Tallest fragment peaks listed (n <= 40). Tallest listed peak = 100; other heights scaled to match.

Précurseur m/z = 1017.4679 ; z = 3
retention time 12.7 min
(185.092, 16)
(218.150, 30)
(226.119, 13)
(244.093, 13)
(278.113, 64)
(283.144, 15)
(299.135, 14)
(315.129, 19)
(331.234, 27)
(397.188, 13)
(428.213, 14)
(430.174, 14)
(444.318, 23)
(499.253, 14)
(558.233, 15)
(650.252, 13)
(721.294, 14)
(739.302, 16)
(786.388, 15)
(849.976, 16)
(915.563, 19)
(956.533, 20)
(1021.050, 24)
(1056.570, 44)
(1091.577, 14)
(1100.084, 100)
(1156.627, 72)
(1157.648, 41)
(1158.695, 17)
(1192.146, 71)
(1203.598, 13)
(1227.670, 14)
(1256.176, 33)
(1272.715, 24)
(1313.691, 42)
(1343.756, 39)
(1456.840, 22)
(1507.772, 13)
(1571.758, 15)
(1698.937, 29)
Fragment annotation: 1571.758 = y14, 786.388 = y14(2+), 185.092 = b2 +SP, 299.135 = b3 +N, 430.174 = b4 +M, 558.233 = b5 +Q, 1507.772 = y14-CH4SO
First choice: SPNMQWDFWSLSPESAHQVAYLM(ox)GPR [0.60]
Measured neutral mass: 3049.382 Da

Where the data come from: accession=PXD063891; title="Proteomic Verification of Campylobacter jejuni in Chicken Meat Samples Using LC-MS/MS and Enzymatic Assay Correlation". Conditions of this sample: material: bacterial colonies isolated from retail chicken meat; medium: selective agar, microaerobic, 37 °C; extract: whole-cell lysate, in-gel trypsin digest. The proteins underwent trypsin digestion. The spectra were recorded on Orbitrap Exploris 240.